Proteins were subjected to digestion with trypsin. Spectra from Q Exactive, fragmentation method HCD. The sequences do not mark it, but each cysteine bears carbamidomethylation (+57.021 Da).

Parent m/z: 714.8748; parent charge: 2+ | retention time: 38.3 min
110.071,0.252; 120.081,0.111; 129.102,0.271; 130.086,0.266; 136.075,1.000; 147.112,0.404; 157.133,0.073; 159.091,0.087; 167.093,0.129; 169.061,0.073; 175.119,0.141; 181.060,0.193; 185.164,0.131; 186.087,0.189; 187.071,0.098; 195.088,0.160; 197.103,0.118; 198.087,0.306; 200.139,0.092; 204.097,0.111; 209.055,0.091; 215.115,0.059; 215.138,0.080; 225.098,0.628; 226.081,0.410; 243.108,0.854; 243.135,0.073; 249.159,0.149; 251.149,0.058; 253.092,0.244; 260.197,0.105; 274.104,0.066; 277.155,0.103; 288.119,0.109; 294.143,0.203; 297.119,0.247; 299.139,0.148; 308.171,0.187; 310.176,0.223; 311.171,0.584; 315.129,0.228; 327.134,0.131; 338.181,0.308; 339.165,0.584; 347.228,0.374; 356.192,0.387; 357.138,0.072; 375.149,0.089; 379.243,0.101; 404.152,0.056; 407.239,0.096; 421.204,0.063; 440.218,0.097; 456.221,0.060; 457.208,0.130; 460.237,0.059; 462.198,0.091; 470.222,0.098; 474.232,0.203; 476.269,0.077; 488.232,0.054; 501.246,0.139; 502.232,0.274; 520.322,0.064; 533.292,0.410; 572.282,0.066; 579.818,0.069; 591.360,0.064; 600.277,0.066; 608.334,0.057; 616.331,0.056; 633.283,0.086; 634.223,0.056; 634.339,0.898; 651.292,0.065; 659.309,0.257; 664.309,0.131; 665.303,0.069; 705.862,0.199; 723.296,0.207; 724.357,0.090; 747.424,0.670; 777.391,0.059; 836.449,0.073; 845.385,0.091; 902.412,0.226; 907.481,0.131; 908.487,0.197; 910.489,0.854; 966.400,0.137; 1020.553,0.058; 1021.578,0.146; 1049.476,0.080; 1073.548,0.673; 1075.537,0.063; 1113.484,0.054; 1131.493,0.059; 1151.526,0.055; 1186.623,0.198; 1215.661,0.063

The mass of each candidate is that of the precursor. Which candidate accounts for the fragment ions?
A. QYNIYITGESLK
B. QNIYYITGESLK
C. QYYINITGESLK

QNIYYITGESLK, labeled B. Totals of matched b and y ions: 8 for A, 12 for B and 7 for C.

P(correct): 99%
Peak labels: 129.102 y1-18; 130.086 y1-17; 136.075 imm(Y); 147.112 y1; 169.061 int(GE-18); 187.071 int(GE); 215.115 a2; 215.138 int(IT); 225.098 b2-18; 226.081 b2-17; 243.108 b2; 249.159 int(IY-28); 260.197 y2; 274.104 int(GES); 277.155 int(IY); 288.119 int(TGE); 299.139 int(YY-28); 327.134 int(YY); 338.181 b3-18; 339.165 b3-17; 347.228 y3; 356.192 b3; 375.149 int(TGES); 440.218 int(IYY); 476.269 y4; 501.246 b4-18; 502.232 b4-17; 533.292 y5; 616.331 y6-18; 634.339 y6; 664.309 b5-18; 705.862 prec-18^2; 747.424 y7; 777.391 b6-18; 910.489 y8; 1073.548 y9; 1151.526 b10-18; 1186.623 y10